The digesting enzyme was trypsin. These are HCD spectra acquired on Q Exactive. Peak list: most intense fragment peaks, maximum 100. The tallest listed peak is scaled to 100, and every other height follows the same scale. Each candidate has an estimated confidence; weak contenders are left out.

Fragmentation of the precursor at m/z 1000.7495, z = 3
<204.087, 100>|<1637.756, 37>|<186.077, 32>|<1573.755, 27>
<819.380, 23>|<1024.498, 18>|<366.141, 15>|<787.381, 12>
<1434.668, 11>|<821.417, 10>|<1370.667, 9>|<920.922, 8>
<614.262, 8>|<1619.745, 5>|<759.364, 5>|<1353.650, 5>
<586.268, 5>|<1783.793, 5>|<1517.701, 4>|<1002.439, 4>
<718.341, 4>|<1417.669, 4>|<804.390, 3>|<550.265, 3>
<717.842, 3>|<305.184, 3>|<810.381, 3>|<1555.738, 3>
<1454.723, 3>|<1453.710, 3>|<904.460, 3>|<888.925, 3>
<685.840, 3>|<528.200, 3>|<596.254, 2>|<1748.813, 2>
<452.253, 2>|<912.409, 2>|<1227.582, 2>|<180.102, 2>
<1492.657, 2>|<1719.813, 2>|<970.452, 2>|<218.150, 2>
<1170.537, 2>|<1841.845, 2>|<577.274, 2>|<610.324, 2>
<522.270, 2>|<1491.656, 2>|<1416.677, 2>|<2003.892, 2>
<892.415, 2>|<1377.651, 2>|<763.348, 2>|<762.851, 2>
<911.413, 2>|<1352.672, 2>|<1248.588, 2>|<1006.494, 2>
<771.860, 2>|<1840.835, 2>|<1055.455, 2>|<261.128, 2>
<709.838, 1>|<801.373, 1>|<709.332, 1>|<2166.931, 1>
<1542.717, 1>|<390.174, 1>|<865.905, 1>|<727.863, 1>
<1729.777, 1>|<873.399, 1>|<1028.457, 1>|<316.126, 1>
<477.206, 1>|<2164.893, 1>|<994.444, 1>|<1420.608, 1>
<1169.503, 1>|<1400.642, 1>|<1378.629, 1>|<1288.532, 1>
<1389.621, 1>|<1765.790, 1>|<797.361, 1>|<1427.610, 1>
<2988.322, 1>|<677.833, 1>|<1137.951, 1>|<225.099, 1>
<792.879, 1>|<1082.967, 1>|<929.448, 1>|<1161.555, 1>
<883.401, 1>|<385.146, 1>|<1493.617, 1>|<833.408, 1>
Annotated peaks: 218.150 y2 +AK; 305.184 y3 +S; 452.253 y4 +F; 610.324 y6 +GT; 821.417 y8 +PN; 261.128 b2 +IM(+15.99); 390.174 b3 +E; 477.206 b4 +S; 614.262 b5 +H; 804.390 y8-NH3; 550.265 b5-CH4SO; 596.254 b5-H2O; 586.268 a5; 186.077 ox HexNAc-H2O; 204.087 ox HexNAc; 366.141 ox HexHexNAc; 528.200 ox Hex2HexNAc; 717.842 Y0 2+; 819.380 Y1 2+; 892.415 Y1+Fuc 2+; 920.922 Y2 2+; 1082.967 Y4 2+; 1434.668 Y0; 1637.756 Y1; 1783.793 Y1+Fuc; 1840.835 Y2; 225.099 int. SH; 718.341 Y0 2+ 13C; 1841.845 Y2 13C
Potential peptides:
1. IM(+15.99)ESHPN(+1565.56)GTFSAK	90%
Modifications: oxidation on M2 and an N-glycan of composition HexNAc3Hex5Fuc1 on N7 | Formula: C121H194N20O65S | Calculated mass: 2999.2211 Da | Explained intensity: 60% | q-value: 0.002 | Measured neutral mass: 2999.227 Da